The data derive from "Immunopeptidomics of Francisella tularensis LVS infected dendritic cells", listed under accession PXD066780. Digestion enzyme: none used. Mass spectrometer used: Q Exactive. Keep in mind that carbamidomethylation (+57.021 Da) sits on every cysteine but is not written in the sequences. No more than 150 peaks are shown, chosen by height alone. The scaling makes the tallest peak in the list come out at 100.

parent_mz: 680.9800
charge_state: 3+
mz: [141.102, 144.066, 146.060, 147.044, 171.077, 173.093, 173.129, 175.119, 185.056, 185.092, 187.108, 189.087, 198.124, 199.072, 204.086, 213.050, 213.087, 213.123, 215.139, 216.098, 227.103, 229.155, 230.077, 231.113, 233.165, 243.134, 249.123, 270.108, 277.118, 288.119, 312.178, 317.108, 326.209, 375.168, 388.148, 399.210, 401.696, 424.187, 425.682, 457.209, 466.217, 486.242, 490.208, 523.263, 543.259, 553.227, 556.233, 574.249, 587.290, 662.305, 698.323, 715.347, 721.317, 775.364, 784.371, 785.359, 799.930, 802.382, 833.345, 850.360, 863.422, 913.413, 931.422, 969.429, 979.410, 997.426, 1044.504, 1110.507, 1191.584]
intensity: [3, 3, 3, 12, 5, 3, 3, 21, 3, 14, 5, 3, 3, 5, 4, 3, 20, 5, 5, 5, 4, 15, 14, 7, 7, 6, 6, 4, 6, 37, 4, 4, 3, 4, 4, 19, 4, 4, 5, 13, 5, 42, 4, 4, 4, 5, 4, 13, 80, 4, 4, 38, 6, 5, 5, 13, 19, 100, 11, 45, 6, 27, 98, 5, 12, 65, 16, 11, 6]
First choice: DNSKEFEFIESQTSSHR 99%
Modified residues: none; Error: -0.1 ppm; Share of listed intensity explained: 77%; Bond coverage: 14 of 16; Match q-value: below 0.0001; Protein match: C-type lectin domain family 7 member A (Clec7a, Q6QLQ4); Location: 158-174; Protein's organism: Mus musculus; Order not fixed by the main ion series: D1-N2, K4-E5
Matched peaks: int. TS-H2O at 171.077 | y1+ at 175.119 | int. TS at 189.087 | b2-NH3+ at 213.050 | int. IE-CO at 215.139 | int. SQ at 216.098 | b2+ at 230.077 | int. IE at 243.134 | int. EF-CO at 249.123 | int. EF at 277.118 | y2+ at 312.178 | b3+ at 317.108 | y3+ at 399.210 | y7++ at 401.696 | int. FEF at 424.187 | b7++ at 425.682 | y8-H2O++ at 457.209 | y8++ at 466.217 | y4+ at 486.242 | b8-H2O++ at 490.208 | int. EFEF at 553.227 | b5-H2O+ at 556.233 | b5+ at 574.249 | y5+ at 587.290 | y6-NH3+ at 698.323 | y6+ at 715.347 | b6+ at 721.317 | y7-H2O+ at 784.371 | y7-NH3+ at 785.359 | y7+ at 802.382 | b7+ at 850.360 | y8-H2O+ at 913.413 | y8+ at 931.422 | a8+ at 969.429 | b8-H2O+ at 979.410 | b8+ at 997.426 | y9+ at 1044.504 | b9+ at 1110.507 | y10+ at 1191.584